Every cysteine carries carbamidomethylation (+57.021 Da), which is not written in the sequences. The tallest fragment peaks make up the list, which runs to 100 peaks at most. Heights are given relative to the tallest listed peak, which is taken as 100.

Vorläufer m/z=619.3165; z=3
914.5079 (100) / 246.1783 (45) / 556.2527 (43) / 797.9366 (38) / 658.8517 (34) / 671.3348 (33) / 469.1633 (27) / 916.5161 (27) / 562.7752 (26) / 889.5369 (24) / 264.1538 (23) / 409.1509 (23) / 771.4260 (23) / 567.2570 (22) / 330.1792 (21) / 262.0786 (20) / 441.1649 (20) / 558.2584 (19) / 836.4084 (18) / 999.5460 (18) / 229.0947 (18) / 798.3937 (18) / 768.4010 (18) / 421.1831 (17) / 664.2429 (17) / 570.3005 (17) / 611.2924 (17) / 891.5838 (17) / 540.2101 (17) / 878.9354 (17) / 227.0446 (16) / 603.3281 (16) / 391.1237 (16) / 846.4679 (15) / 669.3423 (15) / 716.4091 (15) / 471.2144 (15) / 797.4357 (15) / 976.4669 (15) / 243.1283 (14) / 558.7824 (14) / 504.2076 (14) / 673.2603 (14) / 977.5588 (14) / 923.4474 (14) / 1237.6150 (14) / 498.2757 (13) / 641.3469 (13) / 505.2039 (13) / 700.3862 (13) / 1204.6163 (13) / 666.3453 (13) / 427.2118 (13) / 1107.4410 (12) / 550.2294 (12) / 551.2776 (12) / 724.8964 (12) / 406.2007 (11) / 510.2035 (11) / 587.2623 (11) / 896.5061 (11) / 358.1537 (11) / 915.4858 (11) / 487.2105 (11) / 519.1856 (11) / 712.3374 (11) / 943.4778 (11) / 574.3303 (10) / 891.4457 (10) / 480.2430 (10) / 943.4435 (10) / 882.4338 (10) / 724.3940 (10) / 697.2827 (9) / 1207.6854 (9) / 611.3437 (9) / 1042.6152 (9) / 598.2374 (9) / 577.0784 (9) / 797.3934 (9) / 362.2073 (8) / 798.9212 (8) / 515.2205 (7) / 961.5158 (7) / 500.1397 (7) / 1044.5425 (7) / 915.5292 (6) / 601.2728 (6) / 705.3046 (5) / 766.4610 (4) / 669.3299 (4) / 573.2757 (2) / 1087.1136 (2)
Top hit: TCFLEYKPTVEEIVK, very likely, 85%
Mods: only the fixed ones; Molecular formula: C85H134N18O26S; Mass error: -8.6 ppm; Matched intensity: 32%; Cleavages seen: 7 of 14; Precursor neutral mass: 1854.928 Da; Peptide ends: one end was not made by the enzyme; Stretches of unproven order: T1-C2, L4-E5, P8-T9, V10-I13, V14-K15
Annotation: y2 246.1783; b2 262.0786; int. VEE 358.1537; b3 409.1509; int. CFL 421.1831; int. PTVE 427.2118; int. CFLE 550.2294; int. PTVEE 556.2527; y10^2 603.3281; b10-H2O^2 611.2924; y11-H2O^2 658.8517; int. PTVEEI 669.3423; y6 716.4091; y12^2 724.3940; y12^2 iso1 724.8964; y13^2 797.9366; y8-H2O 896.5061; y8 914.5079; y9 1042.6152

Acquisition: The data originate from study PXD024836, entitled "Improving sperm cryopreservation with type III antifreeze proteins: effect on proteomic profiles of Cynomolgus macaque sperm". Peptides were produced with trypsin as the protease. Acquisition was done on timsTOF Pro.